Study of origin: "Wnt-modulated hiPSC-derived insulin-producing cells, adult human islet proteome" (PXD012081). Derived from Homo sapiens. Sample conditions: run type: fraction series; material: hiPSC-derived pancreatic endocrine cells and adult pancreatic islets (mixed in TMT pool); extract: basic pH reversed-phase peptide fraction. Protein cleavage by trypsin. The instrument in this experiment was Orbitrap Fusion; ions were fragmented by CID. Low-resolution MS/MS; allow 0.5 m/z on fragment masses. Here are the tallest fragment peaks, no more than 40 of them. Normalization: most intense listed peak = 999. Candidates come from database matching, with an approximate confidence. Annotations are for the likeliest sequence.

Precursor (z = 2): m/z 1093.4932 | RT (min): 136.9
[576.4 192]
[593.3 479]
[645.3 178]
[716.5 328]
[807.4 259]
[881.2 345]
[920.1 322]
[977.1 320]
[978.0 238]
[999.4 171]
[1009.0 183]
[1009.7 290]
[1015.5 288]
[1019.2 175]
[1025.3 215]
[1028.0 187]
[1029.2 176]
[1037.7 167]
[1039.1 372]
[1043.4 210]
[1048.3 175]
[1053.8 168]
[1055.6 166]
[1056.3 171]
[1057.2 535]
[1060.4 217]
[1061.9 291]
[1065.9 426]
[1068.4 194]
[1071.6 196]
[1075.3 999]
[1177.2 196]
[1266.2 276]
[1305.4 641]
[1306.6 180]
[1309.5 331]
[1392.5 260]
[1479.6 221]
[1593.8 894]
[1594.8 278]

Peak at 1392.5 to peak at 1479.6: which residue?
gap=87.1; residue=serine (S); residue mass=87.0

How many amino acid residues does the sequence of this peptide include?
The peptide has 19 residues.

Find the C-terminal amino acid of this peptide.
Threonine, written T.

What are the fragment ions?
m/z 593.3: y5
m/z 881.2: y8 +SSN
m/z 1266.2: y13
m/z 645.3: b3 +[TMT6plex]-NWD
m/z 716.5: b4 +A
m/z 920.1: b6 +GF
m/z 977.1: b7 +G
m/z 1305.4: b11
m/z 1392.5: b12 +S
m/z 1479.6: b13 +S
m/z 1593.8: b14 +N
m/z 978.0: b7 M+1
m/z 1594.8: b14 M+1

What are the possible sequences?
#1 [TMT6plex]-NWDAGFGLSGASSNPC[Carbamidomethyl]SET (0.90)

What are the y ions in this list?
y5, y8 and y13.

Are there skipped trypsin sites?
The peptide contains none.

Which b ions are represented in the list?
b3, b4, b6, b7, b11, b12, b13 and b14.